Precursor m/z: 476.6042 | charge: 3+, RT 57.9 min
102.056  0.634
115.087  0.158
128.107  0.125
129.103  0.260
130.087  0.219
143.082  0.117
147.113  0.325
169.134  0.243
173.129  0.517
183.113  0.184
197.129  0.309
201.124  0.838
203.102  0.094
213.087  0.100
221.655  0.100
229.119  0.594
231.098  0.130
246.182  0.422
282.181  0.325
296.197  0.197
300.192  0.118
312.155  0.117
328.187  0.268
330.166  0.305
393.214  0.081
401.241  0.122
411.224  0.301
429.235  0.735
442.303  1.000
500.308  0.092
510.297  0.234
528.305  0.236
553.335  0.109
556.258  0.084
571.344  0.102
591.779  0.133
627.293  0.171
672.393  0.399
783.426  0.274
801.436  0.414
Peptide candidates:
1. VTVEVVETEPVVK, 99%
PTMs: none | Chemical formula: C64H110N14O22 | Calculated monoisotopic mass: 1426.7919 Da | Source protein: Elongation factor P (efp, A1B2K8) | Location: 149-161 | Stretches of unproven order: V1-T2
Fragment matches: 102.056: immonium E | 129.103: y1-H2O+ | 130.087: y1-NH3+ | 147.113: y1+ | 169.134: int PV-CO | 173.129: y3++ | 183.113: b2-H2O+ | 197.129: int PV | 201.124: b2+ | 203.102: int ET-CO | 213.087: int ET-H2O | 221.655: y4++ | 229.119: int VE | 231.098: int ET | 246.182: y2+ | 282.181: b3-H2O+ | 296.197: int PVV | 300.192: b3+ | 312.155: int TVE-H2O | 328.187: y6-NH3++ | 330.166: int TVE | 401.241: a4+ | 411.224: b4-H2O+ | 429.235: b4+ | 442.303: y4+ | 500.308: a5+ | 510.297: b5-H2O+ | 528.305: b5+ | 553.335: y5-H2O+ | 571.344: y5+ | 672.393: y6+ | 783.426: y7-H2O+ | 801.436: y7+

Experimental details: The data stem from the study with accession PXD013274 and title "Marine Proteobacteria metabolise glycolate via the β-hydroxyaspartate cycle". This one is from Paracoccus denitrificans PD1222. The study asks how marine Proteobacteria assimilate glyoxylate derived from glycolate, and proposes the β-hydroxyaspartate cycle. The proteome of Paracoccus denitrificans grown on glycolate was compared with growth on succinate, with four replicate cultures per carbon source. The proteins had been digested by trypsin. Spectrometer: Q Exactive.